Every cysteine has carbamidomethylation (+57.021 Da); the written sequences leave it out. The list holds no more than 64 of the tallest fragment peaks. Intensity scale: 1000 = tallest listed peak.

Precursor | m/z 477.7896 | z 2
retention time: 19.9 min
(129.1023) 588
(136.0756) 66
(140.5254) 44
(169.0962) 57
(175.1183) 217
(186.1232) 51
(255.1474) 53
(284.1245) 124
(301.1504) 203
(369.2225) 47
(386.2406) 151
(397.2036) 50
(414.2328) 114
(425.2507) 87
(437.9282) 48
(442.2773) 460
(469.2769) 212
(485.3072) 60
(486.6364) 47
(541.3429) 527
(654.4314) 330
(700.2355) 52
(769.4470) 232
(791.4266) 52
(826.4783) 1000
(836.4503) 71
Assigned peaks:
m/z 169.0962: b2-17
m/z 175.1183: y1
m/z 186.1232: b2
m/z 284.1245: b3-17
m/z 301.1504: b3
m/z 386.2406: a4
m/z 397.2036: b4-17
m/z 414.2328: b4
m/z 425.2507: y4-17
m/z 442.2773: y4
m/z 469.2769: precursor-17^2+
m/z 541.3429: y5
m/z 654.4314: y6
m/z 769.4470: y7
m/z 826.4783: y8
Top candidate: KGDIVGPIR [very strong]
Molecular formula: C42H75N13O12
Error: -1.2 ppm
Bonds covered: 6 of 8
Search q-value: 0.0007
Protein match: Chaperone SurA (surA, P0ABZ8)
Species: Escherichia coli
Precursor neutral mass: 953.565 Da
Residues whose order the peaks leave open: G6-I8

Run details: Species in the dataset: Escherichia coli and Saccharomyces cerevisiae. The sample: material: recombinant Trx-Pol32 RBM (aa 248-264) fusion protein expressed in E. coli; treatment: in vitro kinase reaction with TAP-tagged Rim11. Proteolysis: trypsin. These are HCD spectra acquired on Orbitrap Exploris 480.